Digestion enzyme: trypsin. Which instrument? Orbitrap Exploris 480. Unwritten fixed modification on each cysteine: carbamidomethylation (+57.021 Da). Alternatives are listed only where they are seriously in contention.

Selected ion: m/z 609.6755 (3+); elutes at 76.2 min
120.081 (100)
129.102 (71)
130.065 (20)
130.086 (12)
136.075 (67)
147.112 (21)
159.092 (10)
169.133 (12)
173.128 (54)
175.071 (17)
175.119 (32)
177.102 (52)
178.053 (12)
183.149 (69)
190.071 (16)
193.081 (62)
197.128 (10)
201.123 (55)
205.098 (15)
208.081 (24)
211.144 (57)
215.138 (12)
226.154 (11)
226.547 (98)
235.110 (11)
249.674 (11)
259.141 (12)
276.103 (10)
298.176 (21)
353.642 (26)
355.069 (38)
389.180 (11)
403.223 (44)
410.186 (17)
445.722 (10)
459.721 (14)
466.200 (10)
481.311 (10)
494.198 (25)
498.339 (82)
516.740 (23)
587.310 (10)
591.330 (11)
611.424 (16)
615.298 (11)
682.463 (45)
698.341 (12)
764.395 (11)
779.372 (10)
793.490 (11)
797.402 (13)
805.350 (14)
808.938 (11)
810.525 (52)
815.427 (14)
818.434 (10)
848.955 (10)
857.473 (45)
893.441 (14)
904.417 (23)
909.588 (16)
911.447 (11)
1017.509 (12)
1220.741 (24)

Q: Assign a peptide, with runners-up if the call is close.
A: IPGSDHPDVVQALPLLR (0.99)

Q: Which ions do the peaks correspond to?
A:
175.12 → y1
498.34 → y4
249.67 → y4++
611.42 → y5
682.46 → y6
810.53 → y7
909.59 → y8
1220.74 → y11
808.94 → y15++
857.47 → y16++
211.14 → b2
410.19 → b8++
459.72 → b9++
1017.51 → b10
481.31 → y4-NH3
793.49 → y7-NH3
848.96 → y16-NH3++
818.43 → b16-NH3++
183.15 → a2
494.20 → PGSDH internal

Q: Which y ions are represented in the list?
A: y1, y4, y5, y6, y7, y8, y11, y15 and y16.

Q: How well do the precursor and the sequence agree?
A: The calculated m/z comes out at 609.6756, for an error of -0.2 ppm.

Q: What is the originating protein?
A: NADPH-dependent glutamate synthase beta chain-like oxidoreductase (Ferpe_2010, H9UEW4), residues 404 to 420.